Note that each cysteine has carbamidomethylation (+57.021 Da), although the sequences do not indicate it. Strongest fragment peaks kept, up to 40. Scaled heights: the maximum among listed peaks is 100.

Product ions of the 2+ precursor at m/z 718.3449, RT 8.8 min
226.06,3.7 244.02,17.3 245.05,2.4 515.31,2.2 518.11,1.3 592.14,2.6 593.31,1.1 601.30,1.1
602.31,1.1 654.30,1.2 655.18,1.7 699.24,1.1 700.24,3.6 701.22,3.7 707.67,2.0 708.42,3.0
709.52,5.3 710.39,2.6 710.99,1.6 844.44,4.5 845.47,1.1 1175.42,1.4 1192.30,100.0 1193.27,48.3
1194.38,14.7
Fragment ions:
* 244.02 = y(2)
* 515.31 = y(4)
* 844.44 = y(7)
* 592.14 = b(5)
* 1192.30 = b(10)
* 226.06 = y(2)-H2O
* 1175.42 = b(10)-NH3
* 709.52 = p-H2O^2
* 593.31 = b(5) M+1
* 845.47 = y(7) M+1
* 1193.27 = b(10) M+1
Candidates: {"FSNQDLSERDPK": "90%"}
Modified residues: none
Calculated monoisotopic mass: 1434.6739 Da
Precursor error: +0.9 ppm
Matched intensity: 82%
Bond coverage: 3 of 11
Order taken from the database: F1-D5, L6-E8, R9-D10, P11-K12

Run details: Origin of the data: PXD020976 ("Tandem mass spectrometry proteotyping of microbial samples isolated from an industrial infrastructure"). enzyme=trypsin. The measurements were made on LTQ Orbitrap. Fragment tolerance: 0.5 m/z.